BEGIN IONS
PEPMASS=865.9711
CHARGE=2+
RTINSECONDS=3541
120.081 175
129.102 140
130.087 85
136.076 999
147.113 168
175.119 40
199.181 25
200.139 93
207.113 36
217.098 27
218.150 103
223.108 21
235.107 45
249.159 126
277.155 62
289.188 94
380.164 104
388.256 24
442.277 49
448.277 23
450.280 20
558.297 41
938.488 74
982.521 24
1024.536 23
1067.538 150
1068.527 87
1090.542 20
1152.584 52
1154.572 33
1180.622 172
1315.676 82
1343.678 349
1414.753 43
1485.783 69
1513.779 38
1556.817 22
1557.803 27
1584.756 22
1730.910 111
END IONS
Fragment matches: 129.102 -> y1-H2O; 130.087 -> y1-NH3; 136.076 -> Imm-Y; 147.113 -> y1; 200.139 -> y2-H2O; 207.113 -> b2-H2O; 218.150 -> y2; 249.159 -> int LY-CO; 277.155 -> int LY; 289.188 -> y3; 388.256 -> y4; 938.488 -> b8; 1067.538 -> b9; 1180.622 -> b10; 1343.678 -> b11; 1513.779 -> b13
Plausible peptides:
  [Gln->pyro-Glu]-QLTVLREDELYVAAK, probability 99%
Molecular formula: C78H127N19O25
Theoretical neutral mass: 1729.9251 Da
Error: +1.5 ppm
Bonds covered: 7 of 14
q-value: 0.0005
Protein match: Pyridoxal 5'-phosphate synthase subunit PdxS (pdxS, S6A3I1)
Neutral mass: 1729.928 Da

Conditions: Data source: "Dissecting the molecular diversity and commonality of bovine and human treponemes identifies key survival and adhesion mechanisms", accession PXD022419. The sample: organism: Treponema pedis; material: cell pellet. Proteolytic enzyme: trypsin. The data come from Q Exactive.